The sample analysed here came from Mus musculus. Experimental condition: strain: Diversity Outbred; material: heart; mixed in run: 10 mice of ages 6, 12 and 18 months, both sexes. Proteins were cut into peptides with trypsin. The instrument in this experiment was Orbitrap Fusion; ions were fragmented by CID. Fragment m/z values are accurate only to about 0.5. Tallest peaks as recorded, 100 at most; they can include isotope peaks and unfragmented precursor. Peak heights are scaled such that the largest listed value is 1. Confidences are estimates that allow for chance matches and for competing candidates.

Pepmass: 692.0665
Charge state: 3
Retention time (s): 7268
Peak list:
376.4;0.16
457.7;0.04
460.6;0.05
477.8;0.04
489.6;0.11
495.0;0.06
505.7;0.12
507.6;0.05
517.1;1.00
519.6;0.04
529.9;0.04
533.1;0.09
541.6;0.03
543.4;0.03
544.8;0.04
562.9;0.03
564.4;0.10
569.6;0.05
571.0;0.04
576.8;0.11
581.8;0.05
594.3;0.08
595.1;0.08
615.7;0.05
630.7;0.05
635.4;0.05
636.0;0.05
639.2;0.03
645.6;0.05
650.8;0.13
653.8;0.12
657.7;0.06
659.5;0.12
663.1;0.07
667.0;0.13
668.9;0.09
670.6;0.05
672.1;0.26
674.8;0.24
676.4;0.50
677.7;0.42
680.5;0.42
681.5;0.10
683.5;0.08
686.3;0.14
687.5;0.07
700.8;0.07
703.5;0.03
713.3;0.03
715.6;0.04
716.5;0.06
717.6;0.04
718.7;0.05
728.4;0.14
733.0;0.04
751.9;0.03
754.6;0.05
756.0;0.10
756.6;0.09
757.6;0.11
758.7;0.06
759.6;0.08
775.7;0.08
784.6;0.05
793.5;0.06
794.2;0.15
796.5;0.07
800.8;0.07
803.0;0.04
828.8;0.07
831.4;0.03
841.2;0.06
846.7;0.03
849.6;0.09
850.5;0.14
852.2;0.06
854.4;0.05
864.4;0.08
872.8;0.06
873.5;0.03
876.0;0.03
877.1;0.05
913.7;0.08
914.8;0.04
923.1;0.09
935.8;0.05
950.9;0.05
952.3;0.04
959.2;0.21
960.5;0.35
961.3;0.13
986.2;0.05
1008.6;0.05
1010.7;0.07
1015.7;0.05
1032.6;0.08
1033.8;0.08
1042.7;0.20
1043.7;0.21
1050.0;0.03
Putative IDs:
#1 (tmt)-TQVELLEPPTPELK(tmt) with a sodium ion in place of a proton (+21.982 Da) (unlocalised): 0.40
Observed mass: 2073.178 Da
Labelled peaks: 376.4: y1, 489.6: y2, 505.7: y7(2+), 533.1: b7(2+), 680.5: b10(2+), 686.3: prec-H2O(3+), 715.6: y4, 913.7: y6 or b6, 1010.7: y7